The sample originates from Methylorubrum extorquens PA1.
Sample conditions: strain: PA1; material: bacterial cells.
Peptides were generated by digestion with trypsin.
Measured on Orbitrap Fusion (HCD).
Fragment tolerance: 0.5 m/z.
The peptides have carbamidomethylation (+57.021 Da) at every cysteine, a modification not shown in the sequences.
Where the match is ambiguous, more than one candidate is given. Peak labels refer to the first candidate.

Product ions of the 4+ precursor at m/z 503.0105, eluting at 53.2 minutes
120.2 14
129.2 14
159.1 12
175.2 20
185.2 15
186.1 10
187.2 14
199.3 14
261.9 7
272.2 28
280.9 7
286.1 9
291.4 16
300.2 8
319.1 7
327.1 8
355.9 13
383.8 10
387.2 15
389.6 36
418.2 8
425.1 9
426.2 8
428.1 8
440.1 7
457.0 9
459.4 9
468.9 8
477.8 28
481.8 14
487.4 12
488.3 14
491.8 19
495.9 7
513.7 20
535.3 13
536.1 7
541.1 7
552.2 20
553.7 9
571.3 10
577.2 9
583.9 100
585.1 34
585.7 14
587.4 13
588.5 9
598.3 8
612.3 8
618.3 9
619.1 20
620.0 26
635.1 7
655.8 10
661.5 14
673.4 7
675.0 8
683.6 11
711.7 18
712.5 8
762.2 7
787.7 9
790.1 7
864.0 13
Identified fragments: 175.2 y1, 291.4 y4^2+, 355.9 y5^2+, 477.8 y7^2+, 535.3 y8^2+, 583.9 y9^2+, 389.6 y9^3+, 683.6 y11^2+, 488.3 b4, 587.4 b5, 199.3 a2, 120.2 Imm-F
Proposed peptide: LLFNVGQAPDEDEIRHR (secure, 99%)
Calculated mass: 2008.0126 Da | Precursor error: +0.1 ppm | Intensity explained: 33% | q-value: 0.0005 | Protein's organism: Methylorubrum extorquens | Residues the ladder does not order: L1-N4, Q7-A8, E11-D12, I14-H16